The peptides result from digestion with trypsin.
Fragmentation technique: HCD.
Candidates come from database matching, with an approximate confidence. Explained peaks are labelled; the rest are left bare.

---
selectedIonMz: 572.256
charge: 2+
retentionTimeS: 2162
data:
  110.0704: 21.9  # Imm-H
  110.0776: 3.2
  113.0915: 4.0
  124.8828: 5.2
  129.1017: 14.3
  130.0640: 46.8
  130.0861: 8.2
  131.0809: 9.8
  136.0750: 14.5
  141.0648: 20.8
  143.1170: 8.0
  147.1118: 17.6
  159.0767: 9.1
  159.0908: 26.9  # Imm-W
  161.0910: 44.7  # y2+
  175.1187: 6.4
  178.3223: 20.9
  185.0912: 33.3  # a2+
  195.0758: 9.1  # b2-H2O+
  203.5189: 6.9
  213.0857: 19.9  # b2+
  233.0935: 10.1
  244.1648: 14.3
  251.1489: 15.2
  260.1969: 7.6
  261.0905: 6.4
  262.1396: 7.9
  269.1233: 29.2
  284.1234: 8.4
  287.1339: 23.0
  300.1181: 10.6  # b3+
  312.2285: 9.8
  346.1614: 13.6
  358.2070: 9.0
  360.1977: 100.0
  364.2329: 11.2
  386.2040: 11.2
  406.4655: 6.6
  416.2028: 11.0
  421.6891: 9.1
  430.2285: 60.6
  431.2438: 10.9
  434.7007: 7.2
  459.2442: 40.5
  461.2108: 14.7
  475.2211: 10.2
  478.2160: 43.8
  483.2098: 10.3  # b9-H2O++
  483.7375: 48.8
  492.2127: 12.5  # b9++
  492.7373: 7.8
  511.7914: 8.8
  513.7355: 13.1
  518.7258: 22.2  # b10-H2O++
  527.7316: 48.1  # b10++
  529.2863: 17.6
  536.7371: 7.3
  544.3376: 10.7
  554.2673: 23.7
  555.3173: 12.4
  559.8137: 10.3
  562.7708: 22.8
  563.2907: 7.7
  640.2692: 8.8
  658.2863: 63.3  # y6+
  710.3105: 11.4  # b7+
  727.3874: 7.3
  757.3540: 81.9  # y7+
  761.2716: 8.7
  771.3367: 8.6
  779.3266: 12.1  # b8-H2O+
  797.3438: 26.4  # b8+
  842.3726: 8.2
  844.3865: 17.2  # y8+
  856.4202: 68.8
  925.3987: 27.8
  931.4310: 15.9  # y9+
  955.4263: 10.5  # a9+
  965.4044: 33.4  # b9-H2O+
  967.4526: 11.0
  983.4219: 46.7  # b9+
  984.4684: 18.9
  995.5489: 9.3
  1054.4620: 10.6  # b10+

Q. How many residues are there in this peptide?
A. Peptide length = 11 residues.

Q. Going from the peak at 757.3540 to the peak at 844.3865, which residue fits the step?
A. The step is 87.0325; serine (S) has residue mass 87.0320 and matches it.

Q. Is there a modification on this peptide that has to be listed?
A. No, none.

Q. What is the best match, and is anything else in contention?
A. DPSSVHSSWAA
Confidence in the match: 99%

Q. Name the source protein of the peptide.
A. 2-oxoglutarate dehydrogenase, mitochondrial (Rt10032_c10g4322, A0A511KK61, Rhodotorula toruloides), residues 313 to 323 (other genes whose proteins hold it: 3).

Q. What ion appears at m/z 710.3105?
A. m/z 710.3105 corresponds to b7+, i.e. the first 7 residues (DPSSVHS), charge 1+.